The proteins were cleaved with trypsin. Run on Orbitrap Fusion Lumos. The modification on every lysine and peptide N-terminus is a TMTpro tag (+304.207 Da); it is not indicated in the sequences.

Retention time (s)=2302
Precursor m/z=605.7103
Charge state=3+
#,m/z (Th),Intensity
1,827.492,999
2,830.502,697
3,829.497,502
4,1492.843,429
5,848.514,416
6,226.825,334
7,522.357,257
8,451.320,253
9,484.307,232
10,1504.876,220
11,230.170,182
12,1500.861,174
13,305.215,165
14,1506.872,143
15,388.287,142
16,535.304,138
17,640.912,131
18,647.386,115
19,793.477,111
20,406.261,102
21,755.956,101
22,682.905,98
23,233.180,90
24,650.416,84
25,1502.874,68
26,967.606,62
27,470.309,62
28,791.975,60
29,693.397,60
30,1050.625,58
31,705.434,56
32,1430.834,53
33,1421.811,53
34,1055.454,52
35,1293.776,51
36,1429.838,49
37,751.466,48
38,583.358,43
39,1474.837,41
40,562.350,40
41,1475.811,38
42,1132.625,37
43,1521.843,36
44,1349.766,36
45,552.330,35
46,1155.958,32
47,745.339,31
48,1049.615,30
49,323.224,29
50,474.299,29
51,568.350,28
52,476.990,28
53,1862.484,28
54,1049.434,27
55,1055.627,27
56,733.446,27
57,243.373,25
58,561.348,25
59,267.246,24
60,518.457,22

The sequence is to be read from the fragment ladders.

The precursor ion at m/z 605.7103 carries charge 3+, so its neutral mass is 1814.109 Da.

With water plus a proton (19.018) as the starting point, the y ladder from the C-terminus reads:
y1 451.320: +432.302 = K(+304.21)
y2 522.357: +71.037 = A
y3 650.416: +128.059 = Q
y4 751.466: +101.050 = T
y5 848.514: +97.048 = P
Going from the last y ion to the whole peptide (MH+): 966.60 = a stretch of undetermined residues

Take a proton (1.007) as the start and read the b series from the N-terminus:
b1 406.261: +405.254 = T with the terminal +304.21
b2 535.304: +129.043 = E
b3 967.606: +432.302 = K(+304.21)
b(n) 1293.776: +326.170 = a stretch of undetermined residues
Mass difference, last b ion to MH+ minus H2O: 503.33 = a gap that could be A + K(+304.21)

Spectrum assigned to TEKPTQAK (calc. 1814.108 Da).

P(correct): 0.99
Annotated peaks:
tag ion	305.22
b1	406.26
y1	451.32
b3^2	484.31
y2	522.36
b2	535.30
b5^2	583.36
y6^2	640.91
b6^2	647.39
y3	650.42
b7^2	682.91
y7^2	705.43
y4-18	733.45
y4	751.47
y5-18	830.50
y5	848.51
b3	967.61
b6	1293.78